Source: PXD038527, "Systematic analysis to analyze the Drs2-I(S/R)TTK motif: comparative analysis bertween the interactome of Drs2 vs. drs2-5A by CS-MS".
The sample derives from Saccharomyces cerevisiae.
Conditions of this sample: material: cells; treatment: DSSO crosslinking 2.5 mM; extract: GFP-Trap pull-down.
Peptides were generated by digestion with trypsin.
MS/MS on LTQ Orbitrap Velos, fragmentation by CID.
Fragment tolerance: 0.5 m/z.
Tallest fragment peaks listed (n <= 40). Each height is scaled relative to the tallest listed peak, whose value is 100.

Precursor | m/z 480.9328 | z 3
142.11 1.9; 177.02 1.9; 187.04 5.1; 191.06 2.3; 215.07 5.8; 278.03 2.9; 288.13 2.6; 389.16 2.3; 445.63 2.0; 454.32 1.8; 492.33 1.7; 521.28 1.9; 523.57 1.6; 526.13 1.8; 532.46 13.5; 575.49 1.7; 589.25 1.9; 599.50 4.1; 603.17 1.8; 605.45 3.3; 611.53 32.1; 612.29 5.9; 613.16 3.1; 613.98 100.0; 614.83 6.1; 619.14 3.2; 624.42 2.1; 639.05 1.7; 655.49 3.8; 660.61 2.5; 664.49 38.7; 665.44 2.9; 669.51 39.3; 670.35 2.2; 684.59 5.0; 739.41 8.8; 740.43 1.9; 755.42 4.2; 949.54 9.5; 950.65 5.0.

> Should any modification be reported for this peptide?
No modification to report.

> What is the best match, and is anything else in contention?
LTYNPLDNHLLK
Estimated probability: 99%

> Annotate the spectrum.
215.07 b2, 532.46 y9++, 613.98 y10++, 624.42 y5, 655.49 y11-H2O++, 664.49 y11++, 739.41 y6, 740.43 y6 13C, 949.54 y8, 950.65 y8 13C

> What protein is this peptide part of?
Protein EMP46 (EMP46, Q12396), residues 211 to 222.